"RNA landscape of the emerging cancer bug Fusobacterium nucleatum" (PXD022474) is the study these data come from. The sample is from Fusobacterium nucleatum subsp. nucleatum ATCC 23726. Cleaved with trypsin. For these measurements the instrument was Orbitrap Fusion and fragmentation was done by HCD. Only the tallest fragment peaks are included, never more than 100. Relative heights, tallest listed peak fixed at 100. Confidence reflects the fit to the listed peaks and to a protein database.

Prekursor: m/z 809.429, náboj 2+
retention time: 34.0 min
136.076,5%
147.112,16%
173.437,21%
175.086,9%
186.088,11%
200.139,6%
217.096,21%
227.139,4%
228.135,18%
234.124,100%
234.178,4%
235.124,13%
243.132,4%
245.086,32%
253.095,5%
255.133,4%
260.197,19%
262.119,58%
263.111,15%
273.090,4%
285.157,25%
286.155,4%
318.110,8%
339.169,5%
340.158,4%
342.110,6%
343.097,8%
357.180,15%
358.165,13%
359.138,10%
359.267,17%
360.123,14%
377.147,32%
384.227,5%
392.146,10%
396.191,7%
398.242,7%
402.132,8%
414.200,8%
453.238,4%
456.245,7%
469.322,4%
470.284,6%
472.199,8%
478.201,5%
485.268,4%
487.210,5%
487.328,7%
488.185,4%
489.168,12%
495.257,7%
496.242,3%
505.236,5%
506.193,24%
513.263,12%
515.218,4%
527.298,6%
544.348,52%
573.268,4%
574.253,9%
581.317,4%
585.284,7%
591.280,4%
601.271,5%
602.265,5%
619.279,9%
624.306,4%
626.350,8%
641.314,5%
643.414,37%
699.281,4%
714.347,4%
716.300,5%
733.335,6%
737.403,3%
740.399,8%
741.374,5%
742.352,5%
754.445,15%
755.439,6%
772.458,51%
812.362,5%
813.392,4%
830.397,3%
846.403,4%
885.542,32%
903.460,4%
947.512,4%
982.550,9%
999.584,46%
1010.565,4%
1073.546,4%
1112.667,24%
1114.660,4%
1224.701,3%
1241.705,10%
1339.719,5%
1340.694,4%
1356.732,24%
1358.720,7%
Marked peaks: y1 147.112 | y2 260.197 | y3 359.267 | y4 487.328 | y5 544.348 | y6 643.414 | y7 772.458 | y8 885.542 | y9 999.584 | y10 1112.667 | y11 1241.705 | y12 1356.732 | b2 262.119 | b3 377.147 | b4 506.193 | b5 619.279 | b7 846.403 | y7-H2O 754.445 | y7-NH3 755.439 | y9-NH3 982.550 | y11-NH3 1224.701 | y12-NH3 1339.719 | b3-H2O 359.138 | b3-NH3 360.123 | b4-H2O 488.185 | b4-NH3 489.168 | b5-H2O 601.271 | b6-NH3 716.300 | a2 234.124 | a5 591.280 | internal GQ 186.088 | internal LN-CO 200.139 | internal LN 228.135 | internal EL 243.132 | internal VGQ 285.157 | internal ELN-H2O 339.169 | internal ELN 357.180 | internal DEL 358.165 | internal VGQV 384.227 | internal FDE 392.146 | internal GQVL 398.242 | internal EVGQ 414.200 | internal NIEV 456.245
Sequence: NFDELNIEVGQVLK
Confidence: firm, 99%
PTMs: none; Calculated monoisotopic mass: 1616.8410 Da; Intensity explained: 68%; Cleavages seen: 12 of 13; Taxon: Fusobacterium nucleatum; Precursor neutral mass: 1616.843 Da; Stretches of unproven order: N1-F2